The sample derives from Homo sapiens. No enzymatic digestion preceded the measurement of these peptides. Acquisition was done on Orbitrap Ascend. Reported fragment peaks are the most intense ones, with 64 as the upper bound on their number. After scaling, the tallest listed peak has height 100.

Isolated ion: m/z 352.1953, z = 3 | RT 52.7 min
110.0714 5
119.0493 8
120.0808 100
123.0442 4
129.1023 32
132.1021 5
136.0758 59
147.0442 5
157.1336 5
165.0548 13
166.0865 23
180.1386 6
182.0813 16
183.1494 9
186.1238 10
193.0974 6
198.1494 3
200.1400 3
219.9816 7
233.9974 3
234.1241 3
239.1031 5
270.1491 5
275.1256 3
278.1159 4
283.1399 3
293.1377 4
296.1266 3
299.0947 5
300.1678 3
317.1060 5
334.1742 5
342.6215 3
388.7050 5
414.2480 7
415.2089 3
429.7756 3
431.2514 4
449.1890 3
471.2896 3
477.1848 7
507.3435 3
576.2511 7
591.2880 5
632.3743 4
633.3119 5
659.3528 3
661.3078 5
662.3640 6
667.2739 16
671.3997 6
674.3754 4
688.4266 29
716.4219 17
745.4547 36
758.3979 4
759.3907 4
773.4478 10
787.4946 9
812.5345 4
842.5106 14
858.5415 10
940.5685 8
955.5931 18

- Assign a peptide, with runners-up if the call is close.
  - GKNFSKNIF (confidence 0.98)

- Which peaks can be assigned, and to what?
  120.08 imm F | 166.09 y1 | 186.12 b2 | 283.14 b3-NH3 | 300.17 b3 | 388.71 b7++ | 662.36 b6 | 758.40 b7-H2O

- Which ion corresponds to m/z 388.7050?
  Identity of m/z 388.7050: b7++ - the first 7 residues (GKNFSKN), charge 2+.